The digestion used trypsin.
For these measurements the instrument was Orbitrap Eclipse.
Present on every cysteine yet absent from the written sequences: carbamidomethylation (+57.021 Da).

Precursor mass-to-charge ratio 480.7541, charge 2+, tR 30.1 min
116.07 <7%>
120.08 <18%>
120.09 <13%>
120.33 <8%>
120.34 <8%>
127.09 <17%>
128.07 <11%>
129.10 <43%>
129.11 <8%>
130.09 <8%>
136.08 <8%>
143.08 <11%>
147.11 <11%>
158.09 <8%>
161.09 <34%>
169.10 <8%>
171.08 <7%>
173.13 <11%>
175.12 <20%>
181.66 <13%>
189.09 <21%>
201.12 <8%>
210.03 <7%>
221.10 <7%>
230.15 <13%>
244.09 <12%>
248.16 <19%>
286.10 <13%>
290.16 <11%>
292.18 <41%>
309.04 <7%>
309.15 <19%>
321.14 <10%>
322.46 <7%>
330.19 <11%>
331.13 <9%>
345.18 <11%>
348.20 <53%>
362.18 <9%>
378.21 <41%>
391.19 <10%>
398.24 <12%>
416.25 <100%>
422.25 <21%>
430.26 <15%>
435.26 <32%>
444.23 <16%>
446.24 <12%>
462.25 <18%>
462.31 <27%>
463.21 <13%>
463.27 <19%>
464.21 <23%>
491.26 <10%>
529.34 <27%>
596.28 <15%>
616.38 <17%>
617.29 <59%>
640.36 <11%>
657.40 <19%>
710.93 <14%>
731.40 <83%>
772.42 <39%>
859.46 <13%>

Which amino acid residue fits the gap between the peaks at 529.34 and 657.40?
The distance between the peaks is 128.06, which fits the residue mass of glutamine (Q), 128.06.

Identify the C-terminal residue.
Lysine [K].

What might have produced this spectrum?
- TSDQLPATK (firm, 99%)

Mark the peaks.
[(129.10, "y1-H2O"), (130.09, "y1-NH3"), (147.11, "y1"), (161.09, "a2"), (171.08, "b2-H2O"), (189.09, "b2"), (230.15, "y2-H2O"), (248.16, "y2"), (286.10, "b3-H2O"), (331.13, "int(SDQ)"), (378.21, "y7-NH3++"), (398.24, "y4-H2O"), (416.25, "y4"), (529.34, "y5"), (640.36, "y6-NH3"), (657.40, "y6"), (772.42, "y7"), (859.46, "y8")]

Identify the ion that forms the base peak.
You are looking at y4 at m/z 416.25, which corresponds to the last 4 residues (PATK), charge 1+.

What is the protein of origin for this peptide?
Conserved protein (Rv2237A, I6XDU8), residues 39 to 47.

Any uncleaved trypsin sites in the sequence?
No missed sites.